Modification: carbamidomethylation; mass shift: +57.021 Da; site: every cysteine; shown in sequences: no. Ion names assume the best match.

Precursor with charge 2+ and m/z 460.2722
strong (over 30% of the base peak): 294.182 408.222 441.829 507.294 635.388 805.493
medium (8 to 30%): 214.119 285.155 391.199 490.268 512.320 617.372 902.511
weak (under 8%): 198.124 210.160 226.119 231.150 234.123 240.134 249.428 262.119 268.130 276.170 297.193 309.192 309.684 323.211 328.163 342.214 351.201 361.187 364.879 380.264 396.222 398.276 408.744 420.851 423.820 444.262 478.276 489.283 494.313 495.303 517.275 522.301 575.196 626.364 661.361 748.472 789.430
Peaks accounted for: {"y2": 294.182, "y3": 408.222, "y4": 507.294, "y5": 635.388, "y6": 748.472, "y7": 805.493, "b3": 285.155, "b5": 512.320, "b6": 626.364, "y2-H2O": 276.170, "y3-NH3": 391.199, "y4-H2O": 489.283, "y4-NH3": 490.268, "y5-NH3(2+)": 309.684, "b3-NH3": 268.130, "b4-NH3": 396.222, "b4-H2O(2+)": 198.124, "b5-H2O": 494.313, "internal VN": 214.119, "internal NF-CO": 234.123, "internal NF": 262.119, "internal KVN": 342.214, "internal VNF": 361.187, "internal GIKV": 398.276}
Possible identities:
1. NGIKVNFK, 99%
Modified residues: none
Molecular formula: C42H70N12O11
Monoisotopic mass: 918.5287 Da
Matched intensity: 68%
Backbone bonds with an ion: 6 of 7
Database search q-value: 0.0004
Taxon: Aequorea victoria

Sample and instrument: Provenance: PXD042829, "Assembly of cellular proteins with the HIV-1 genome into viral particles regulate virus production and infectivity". Material from Homo sapiens was analysed. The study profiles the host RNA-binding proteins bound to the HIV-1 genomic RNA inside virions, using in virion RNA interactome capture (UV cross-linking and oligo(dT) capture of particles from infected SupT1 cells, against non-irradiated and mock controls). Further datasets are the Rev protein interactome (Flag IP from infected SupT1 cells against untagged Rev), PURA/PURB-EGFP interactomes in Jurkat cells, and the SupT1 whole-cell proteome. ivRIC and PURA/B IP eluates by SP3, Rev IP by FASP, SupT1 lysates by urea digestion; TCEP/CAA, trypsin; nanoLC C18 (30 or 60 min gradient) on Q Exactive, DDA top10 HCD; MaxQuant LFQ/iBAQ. The sample: strain: Jurkat Flp-In T-REx; material: GFP-trap immunoprecipitate from cell lysate. Proteins were digested with trypsin. Spectrometer: Q Exactive. These are deconvoluted peaks, so an ion of higher charge, the precursor included, can appear at its 1+ m/z.